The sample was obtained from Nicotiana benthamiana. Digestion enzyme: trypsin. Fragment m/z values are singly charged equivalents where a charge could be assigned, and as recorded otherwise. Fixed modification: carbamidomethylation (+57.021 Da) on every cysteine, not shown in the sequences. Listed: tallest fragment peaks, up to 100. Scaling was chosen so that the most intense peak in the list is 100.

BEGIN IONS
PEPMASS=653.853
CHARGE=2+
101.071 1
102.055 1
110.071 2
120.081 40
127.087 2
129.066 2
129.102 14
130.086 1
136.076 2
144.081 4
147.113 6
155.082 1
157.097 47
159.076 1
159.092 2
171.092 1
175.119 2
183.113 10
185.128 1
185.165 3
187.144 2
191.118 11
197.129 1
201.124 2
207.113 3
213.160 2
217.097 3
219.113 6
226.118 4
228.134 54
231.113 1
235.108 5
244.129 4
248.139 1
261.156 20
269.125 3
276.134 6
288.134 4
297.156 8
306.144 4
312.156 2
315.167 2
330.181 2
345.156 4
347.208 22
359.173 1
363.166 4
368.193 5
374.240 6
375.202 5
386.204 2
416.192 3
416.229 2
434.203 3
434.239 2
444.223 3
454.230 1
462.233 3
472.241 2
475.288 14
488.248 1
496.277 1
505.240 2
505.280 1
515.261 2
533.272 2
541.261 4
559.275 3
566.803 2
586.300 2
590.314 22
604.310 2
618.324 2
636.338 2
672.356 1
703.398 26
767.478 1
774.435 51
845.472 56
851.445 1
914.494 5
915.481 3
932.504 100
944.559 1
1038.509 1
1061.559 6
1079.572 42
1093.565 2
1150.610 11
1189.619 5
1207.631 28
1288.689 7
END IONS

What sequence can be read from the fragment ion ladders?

The precursor m/z of 653.853 at charge 2+ translates to a neutral mass of 1305.691 Da.

y ions read from the C-terminal end; the starting point is water plus a proton (19.018):
y1 147.113: +128.095 = K
y2 261.156: +114.043 = N
y3 374.240: +113.084 = L/I
y4 475.288: +101.048 = T
y5 590.314: +115.026 = D
y6 703.398: +113.084 = L/I
y7 774.435: +71.037 = A
y8 845.472: +71.037 = A
y9 932.504: +87.032 = S
y10 1079.572: +147.068 = F
y11 1150.610: +71.038 = A
y12 1207.631: +57.021 = G
Spacing between the final y ion and MH+: 99.07 = V

b series, reading in from the N-terminus, initial value a proton (1.007):
b 157.097: +156.090 = maybe R, or G + V; order not shown
b 228.134: +71.037 = A
b 375.202: +147.068 = F
b 462.233: +87.031 = S
b 533.272: +71.039 = A
b 604.310: +71.038 = A

The peptide comes out as VGAFSAALDTINK, calculated mass 1305.693 Da. These steps cannot tell L from I.

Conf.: 99%
Fragment annotation: [(101.07, "int GA-28"), (120.08, "immonium F"), (129.07, "int GA"), (129.10, "a2"), (130.09, "y1-17"), (147.11, "y1"), (157.10, "b2"), (159.08, "int SA"), (185.13, "int AL"), (191.12, "int AF-28"), (207.11, "int FS-28"), (217.10, "int FS-18"), (219.11, "int AF"), (228.13, "b3"), (235.11, "int FS"), (244.13, "y2-17"), (261.16, "y2"), (276.13, "int GAF"), (288.13, "int AFS-18"), (306.14, "int AFS"), (347.21, "a4"), (363.17, "int GAFS"), (374.24, "y3"), (375.20, "b4"), (434.24, "a5"), (444.22, "b5-18"), (462.23, "b5"), (475.29, "y4"), (505.28, "a6"), (515.26, "b6-18"), (533.27, "b6"), (566.80, "y11-18^2+"), (586.30, "b7-18"), (590.31, "y5"), (604.31, "b7"), (703.40, "y6"), (774.44, "y7"), (845.47, "y8"), (914.49, "y9-18"), (915.48, "y9-17"), (932.50, "y9"), (1061.56, "y10-18"), (1079.57, "y10"), (1150.61, "y11"), (1189.62, "y12-18"), (1207.63, "y12")]